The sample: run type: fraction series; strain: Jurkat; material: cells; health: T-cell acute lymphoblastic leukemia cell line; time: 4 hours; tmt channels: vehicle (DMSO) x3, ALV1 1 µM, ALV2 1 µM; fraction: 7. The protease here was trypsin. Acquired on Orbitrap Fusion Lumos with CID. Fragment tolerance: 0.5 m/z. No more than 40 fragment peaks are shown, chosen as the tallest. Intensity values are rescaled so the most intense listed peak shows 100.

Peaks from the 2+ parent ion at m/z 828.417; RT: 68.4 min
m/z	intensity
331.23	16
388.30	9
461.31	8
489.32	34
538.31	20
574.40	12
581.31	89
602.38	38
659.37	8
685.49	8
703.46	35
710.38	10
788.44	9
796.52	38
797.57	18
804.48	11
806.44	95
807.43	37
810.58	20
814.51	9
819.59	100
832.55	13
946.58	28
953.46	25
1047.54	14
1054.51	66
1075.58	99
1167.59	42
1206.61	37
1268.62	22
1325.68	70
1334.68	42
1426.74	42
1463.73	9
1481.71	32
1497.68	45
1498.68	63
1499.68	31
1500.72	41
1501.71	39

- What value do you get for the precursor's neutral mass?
  M = (m/z − 1.00728) × 2 = 1654.819 Da.

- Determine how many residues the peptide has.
  12 residues long.

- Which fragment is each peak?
  y4 (581.31) | y5 (710.38) | y7 (953.46) | y8 (1054.51) | y9 (1167.59) | y10 (1268.62) | y11 (1325.68) | b1 (331.23) | b2 (388.30) | b3 (489.32) | b4 (602.38) | b5 (703.46) | b6 (832.55) | b7 (946.58) | b8 (1075.58) | b9 (1206.61) | b10 (1334.68) | b11 (1481.71) | b5-H2O (685.49) | b6-H2O (814.51) | b11-H2O (1463.73) | a3 (461.31) | a4 (574.40) | a6 (804.48) | a8 (1047.54) | precursor-H2O²⁺ (819.59)

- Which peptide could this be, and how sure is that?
  [+229.1629]-TGTLTENEMQFR (confidence 99%)

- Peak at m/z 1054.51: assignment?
  Ion: y8. m/z: 1054.51. Corresponds to the last 8 residues (TENEMQFR), charge 1+.

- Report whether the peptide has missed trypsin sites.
  Zero missed sites.